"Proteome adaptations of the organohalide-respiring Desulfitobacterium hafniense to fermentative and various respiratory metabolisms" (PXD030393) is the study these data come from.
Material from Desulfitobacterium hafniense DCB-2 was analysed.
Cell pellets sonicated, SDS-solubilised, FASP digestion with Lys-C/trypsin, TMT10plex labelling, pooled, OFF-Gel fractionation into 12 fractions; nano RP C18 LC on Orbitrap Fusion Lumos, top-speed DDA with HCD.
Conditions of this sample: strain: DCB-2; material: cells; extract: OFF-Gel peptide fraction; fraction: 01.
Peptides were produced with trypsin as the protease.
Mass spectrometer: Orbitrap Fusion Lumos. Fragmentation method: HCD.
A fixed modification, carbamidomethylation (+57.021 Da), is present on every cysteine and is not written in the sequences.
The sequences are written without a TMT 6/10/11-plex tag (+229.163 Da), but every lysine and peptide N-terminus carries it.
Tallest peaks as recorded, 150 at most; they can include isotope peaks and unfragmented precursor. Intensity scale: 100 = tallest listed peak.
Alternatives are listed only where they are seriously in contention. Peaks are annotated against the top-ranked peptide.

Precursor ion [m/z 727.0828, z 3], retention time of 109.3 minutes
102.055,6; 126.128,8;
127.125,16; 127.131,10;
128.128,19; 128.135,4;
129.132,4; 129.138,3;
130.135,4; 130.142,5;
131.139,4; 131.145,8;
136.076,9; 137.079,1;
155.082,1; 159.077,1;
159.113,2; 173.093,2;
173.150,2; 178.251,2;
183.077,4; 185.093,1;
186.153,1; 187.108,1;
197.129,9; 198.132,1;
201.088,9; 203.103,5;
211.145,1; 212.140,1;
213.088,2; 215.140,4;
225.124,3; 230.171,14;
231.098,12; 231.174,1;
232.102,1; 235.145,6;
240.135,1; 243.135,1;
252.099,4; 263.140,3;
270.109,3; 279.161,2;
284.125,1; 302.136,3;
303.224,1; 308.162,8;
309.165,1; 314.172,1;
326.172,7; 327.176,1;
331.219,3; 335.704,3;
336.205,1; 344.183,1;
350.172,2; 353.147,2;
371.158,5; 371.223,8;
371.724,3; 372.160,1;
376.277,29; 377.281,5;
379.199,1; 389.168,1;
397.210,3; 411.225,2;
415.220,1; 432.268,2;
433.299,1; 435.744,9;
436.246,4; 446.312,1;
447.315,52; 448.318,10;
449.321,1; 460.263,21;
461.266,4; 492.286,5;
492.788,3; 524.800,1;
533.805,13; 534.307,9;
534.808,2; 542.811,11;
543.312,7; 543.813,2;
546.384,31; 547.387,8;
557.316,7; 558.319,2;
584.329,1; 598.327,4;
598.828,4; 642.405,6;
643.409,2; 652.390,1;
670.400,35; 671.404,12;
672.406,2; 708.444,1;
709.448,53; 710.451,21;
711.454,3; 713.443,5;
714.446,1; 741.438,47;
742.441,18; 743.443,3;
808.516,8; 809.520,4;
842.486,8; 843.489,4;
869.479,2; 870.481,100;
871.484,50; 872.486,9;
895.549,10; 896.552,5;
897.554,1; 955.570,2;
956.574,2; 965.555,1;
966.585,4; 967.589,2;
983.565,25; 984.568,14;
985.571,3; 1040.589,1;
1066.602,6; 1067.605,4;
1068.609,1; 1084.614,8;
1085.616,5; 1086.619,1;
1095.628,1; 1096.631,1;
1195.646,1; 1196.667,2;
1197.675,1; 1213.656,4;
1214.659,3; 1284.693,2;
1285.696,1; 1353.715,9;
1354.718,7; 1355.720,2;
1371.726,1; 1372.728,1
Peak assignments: b6 (870.481) | y4 (709.448) | y2 (447.315) | b6+i (871.484) | b5 (741.438) | b4 (670.400) | y3 (546.384) | y1 (376.277) | b7 (983.565) | b2 (460.263) | y4+i (710.451) | reporter (128.128) | b5+i (742.441) | reporter (127.125) | b7+i (984.568) | intact tag (230.171) | int. TE (231.098) | b4+i (671.404) | y2+i (448.318) | reporter (127.131) | y6 (895.549) | int. IT-18 (197.129) | b11-18 (1353.715) | int. AE (201.088) | b6+2i (872.486) | Y immonium (136.076) | b8 (1084.614) | a6 (842.486) | reporter (131.145) | reporter (126.128) | y5 (808.516) | y3+i (547.387) | b11-18+i (1354.718) | int. EIT-18 (326.172) | b3 (557.316) | b8-18 (1066.602) | E immonium (102.055) | a4 (642.405) | int. VY-28 (235.145) | y6+i (896.552) | reporter (130.142) | int. TE-28 (203.103) | b8+i (1085.616) | a5 (713.443) | y1+i (377.281) | y7 (966.585) | int. AE-18 (183.077) | reporter (128.135) | b8-18+i (1067.605) | int. IT (215.140) | b2+i (461.266) | reporter (131.139) | reporter (129.132) | b9 (1213.656) | reporter (130.135) | a6+i (843.489) | y5+i (809.520) | reporter (129.138) | b7+2i (985.571) | b9+i (1214.659) | y4+2i (711.454) | b5+2i (743.443) | int. VY (263.140) | b1 (331.219) | int. EI-18 (225.124) | int. TEA (302.136) | a7 (955.570) | a2 (432.268) | y7+i (967.589) | b11-18+2i (1355.720) | int. TE-18 (213.088) | a4+i (643.409) | y9 (1196.667) | b10 (1284.693) | int. EPLA (411.225) | b3+i (558.319) | b4+2i (672.406) | int. SV-28 (159.113) | a7+i (956.574) | int. SVY (350.172) | int. AE-28 (173.093) | int. EIT (344.183) | int. EIT-18+i (327.176) | b4-18 (652.390) | int. SV (187.108) | b10+i (1285.696) | y8 (1095.628) | a5+i (714.446) | b9-18 (1195.646) | intact tag+i (231.174) | y6+2i (897.554) | b11 (1371.726) | y9+i (1197.675) | int. AEIT (415.220) | y8+i (1096.631) | b8+2i (1086.619) | int. TE+i (232.102) | a1 (303.224) | b8-18+2i (1068.609) | int. LAE (314.172) | int. IT-18+i (198.132) | int. PL (211.145) | y2+2i (449.321) | int. AS (159.077) | int. TEA-18 (284.125) | b11+i (1372.728) | Y immonium+i (137.079) | int. TEAS (389.168) | int. EI (243.135) | b7-18 (965.555)
Peptide: TEPLAEITEASVYVAK [near certain]
Modifications: only the fixed ones; Elemental formula: C93[13C]8H165N19[15N]2O31; Cleavages seen: 15 of 15; Source protein: CO dehydrogenase/acetyl-CoA synthase delta subunit, TIM barrel (Dhaf_2796, B8FXA1); Protein positions: 268-283; Protein's organism: Desulfitobacterium hafniense; Residues the ladder does not order: none